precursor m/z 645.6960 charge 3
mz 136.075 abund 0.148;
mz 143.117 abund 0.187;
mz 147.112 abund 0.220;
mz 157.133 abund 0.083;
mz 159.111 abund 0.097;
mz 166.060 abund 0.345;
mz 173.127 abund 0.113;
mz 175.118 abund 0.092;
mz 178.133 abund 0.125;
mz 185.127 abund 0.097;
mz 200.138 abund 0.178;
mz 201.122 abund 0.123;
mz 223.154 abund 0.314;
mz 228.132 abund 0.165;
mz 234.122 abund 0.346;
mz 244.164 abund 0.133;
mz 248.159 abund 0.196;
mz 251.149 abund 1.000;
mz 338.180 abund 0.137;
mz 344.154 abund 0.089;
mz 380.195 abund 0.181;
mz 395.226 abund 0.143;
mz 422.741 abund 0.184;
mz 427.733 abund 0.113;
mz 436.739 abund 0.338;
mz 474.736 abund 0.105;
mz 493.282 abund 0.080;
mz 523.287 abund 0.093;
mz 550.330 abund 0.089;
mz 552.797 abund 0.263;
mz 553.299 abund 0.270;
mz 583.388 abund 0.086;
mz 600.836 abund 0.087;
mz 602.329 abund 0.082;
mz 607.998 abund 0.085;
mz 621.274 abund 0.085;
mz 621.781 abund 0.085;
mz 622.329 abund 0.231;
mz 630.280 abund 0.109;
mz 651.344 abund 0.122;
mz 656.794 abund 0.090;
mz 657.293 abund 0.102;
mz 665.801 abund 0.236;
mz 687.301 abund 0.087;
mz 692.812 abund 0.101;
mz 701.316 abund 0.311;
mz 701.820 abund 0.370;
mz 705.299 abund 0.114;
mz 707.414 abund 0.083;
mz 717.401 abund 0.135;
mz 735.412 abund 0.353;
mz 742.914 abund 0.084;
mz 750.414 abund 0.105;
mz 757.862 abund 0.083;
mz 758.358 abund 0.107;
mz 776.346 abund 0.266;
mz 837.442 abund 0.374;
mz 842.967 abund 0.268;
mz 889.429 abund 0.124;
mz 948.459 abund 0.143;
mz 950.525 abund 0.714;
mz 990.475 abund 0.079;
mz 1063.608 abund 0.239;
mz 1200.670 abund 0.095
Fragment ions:
* 147.11 = y1
* 248.16 = y2
* 395.23 = y3
* 523.29 = y4
* 651.34 = y5
* 750.41 = y6
* 837.44 = y7
* 950.53 = y8
* 1063.61 = y9
* 1200.67 = y10
* 600.84 = y10++
* 742.91 = y13++
* 842.97 = y15++
* 608.00 = y16+++
* 251.15 = b2
* 338.18 = b3
* 550.33 = b5
* 735.41 = b7
* 436.74 = b8++
* 493.28 = b9++
* 717.40 = b7-H2O
* 427.73 = b8-H2O++
* 223.15 = a2
* 707.41 = a7
* 173.13 = internal SL-CO
* 200.14 = internal VQ-CO
* 201.12 = internal SL
* 228.13 = internal VQ
Rank 1: LHSLVGQHILSVQQFTK - high, 99%
Modified residues: none
Theoretical neutral mass: 1934.0738 Da
Matched intensity: 52%
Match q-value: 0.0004
From protein: Multifunctional protein CAD (CAD, P27708)
Residues: 1918-1934
Species: Homo sapiens
Precursor neutral mass: 1934.066 Da
Specificity: one end was not made by the enzyme

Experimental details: Sample origin: Homo sapiens. Experimental condition: strain: HepG2; material: cell lysate; genotype: stable expression of FLAG-tagged CAD; treatment: pull-down with bait FLAG-CAD; extract: anti-FLAG M2 affinity purification, on-bead tryptic digest. Protease: trypsin. The peptide ions were fragmented by HCD; the mass spectrometer was Q Exactive.